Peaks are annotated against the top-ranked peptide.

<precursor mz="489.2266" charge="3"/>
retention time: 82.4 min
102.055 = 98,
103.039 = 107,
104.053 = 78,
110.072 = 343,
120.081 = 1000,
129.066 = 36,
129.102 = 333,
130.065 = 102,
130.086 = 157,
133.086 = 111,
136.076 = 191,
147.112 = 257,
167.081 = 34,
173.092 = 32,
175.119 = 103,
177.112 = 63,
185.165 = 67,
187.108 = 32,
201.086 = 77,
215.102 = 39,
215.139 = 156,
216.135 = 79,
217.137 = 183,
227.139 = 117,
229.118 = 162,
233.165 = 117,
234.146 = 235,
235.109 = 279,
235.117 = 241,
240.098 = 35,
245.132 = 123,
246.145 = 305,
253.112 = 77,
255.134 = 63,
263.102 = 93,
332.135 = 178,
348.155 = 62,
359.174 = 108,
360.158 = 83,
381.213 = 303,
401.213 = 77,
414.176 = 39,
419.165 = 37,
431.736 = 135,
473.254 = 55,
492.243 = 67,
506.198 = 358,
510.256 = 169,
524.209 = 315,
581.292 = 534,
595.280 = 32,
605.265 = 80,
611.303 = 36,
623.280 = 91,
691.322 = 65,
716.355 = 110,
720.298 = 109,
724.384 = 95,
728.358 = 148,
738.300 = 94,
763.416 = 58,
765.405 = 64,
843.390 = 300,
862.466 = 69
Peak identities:
m/z 102.055: imm. E
m/z 110.072: imm. H
m/z 120.081: imm. F
m/z 129.102: y1-H2O
m/z 130.086: y1-NH3
m/z 147.112: y1
m/z 173.092: internal AE-CO
m/z 187.108: internal SV
m/z 201.086: internal AE
m/z 215.102: internal VN(deam)
m/z 216.135: y2-H2O
m/z 234.146: y2
m/z 235.109: internal FS
m/z 235.117: b2
m/z 263.102: internal N(deam)F
m/z 332.135: b3-H2O
m/z 348.155: internal FAE
m/z 381.213: y3
m/z 419.165: b4-H2O
m/z 492.243: y4-H2O
m/z 506.198: b5-H2O
m/z 510.256: y4
m/z 524.209: b5
m/z 581.292: y5
m/z 595.280: a6
m/z 605.265: b6-H2O
m/z 623.280: b6
m/z 720.298: b7-H2O
m/z 728.358: y6
m/z 738.300: b7
m/z 843.390: y7
Assignment: HPDSSVN(deam)FAEFSK
Reliability: 0.99
Mass error: +4.0 ppm | Backbone bonds with an ion: 9 of 12 | Organism: Homo sapiens | Measured neutral mass: 1464.658 Da

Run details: The sample derives from Homo sapiens. Sample conditions: material: peripheral blood mononuclear cell nuclear extract; treatment: none (nuclear proteome); extract: nuclear extract, FASP digest; method: label-free, SAX fractionation; fraction: SAX pH 5. enzyme=trypsin. The spectra were recorded with HCD fragmentation.